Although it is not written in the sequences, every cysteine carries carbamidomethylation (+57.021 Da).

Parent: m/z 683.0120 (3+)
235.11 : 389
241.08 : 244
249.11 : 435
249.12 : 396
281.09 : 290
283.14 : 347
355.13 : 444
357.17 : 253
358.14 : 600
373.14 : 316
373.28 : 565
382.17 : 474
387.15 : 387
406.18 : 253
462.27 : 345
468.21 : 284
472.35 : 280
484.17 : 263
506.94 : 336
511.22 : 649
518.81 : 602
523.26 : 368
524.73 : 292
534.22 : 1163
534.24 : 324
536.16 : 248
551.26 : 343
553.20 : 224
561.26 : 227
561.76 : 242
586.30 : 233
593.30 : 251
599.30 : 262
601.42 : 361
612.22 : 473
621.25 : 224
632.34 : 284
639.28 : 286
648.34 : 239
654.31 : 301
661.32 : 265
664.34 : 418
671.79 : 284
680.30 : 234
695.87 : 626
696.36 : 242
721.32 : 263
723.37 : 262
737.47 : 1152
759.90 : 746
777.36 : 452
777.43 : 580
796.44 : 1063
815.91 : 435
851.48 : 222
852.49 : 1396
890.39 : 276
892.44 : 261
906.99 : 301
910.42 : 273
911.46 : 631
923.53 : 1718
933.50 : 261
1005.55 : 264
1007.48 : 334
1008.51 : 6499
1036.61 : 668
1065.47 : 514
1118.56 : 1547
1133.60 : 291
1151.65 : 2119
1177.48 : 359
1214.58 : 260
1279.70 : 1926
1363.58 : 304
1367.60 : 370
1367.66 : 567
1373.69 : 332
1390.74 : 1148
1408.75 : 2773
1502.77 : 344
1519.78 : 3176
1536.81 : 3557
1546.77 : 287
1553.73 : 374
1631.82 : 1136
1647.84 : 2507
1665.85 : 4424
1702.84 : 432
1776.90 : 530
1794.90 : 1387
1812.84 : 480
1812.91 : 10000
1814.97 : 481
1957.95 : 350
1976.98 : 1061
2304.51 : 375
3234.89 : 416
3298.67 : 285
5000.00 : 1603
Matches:
  AYFEQEQDLADHQVLIK | 99%
Molecular formula: C92H139N23O30 | Calculated monoisotopic mass: 2046.0058 Da | Mass error: +4.1 ppm | Intensity explained: 57% | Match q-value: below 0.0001 | Measured neutral mass: 2046.014 Da | Order not fixed by the main ion series: A1-Y2, H12-Q13, L15-K17
Marked peaks: 1812.91 [y15]; 1665.85 [y14]; 1536.81 [y13]; 1519.78 [y13-NH3]; 1408.75 [y12]; 1647.84 [y14-H2O]; 1151.65 [y10]; 1279.70 [y11]; 923.53 [y8]; 852.49 [y7]; 1794.90 [y15-H2O]; 534.22 [int FEQE]; 737.47 [y6]; 1390.74 [y12-H2O]; 759.90 [y13-H2O²⁺]; 1036.61 [y9]; 511.22 [b4]; 695.87 [y12-H2O²⁺]; 518.81 [y9²⁺]; 373.28 [y3]; 382.17 [b3]; 355.13 [int EQD-H2O]; 235.11 [b2]; 387.15 [int EQE]; 462.27 [y8²⁺]; 373.14 [int EQD]; 639.28 [b5]; 472.35 [y4]; 357.17 [int QDL]; 696.36 [y12-NH3²⁺]
Likely co-fragmented peptide: DNQPDIPTFYR/2 at m/z 683.33, with 358.14 [b3]; 586.30 [y4]; 796.44 [y6]; 911.46 [y7]; 1008.51 [y8]

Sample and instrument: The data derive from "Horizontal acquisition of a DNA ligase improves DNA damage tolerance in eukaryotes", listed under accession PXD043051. Sample source (organism): Adineta vaga. Sample conditions: material: whole animal soluble protein extract. Digestion of the proteins employed trypsin. Data acquired on timsTOF Pro.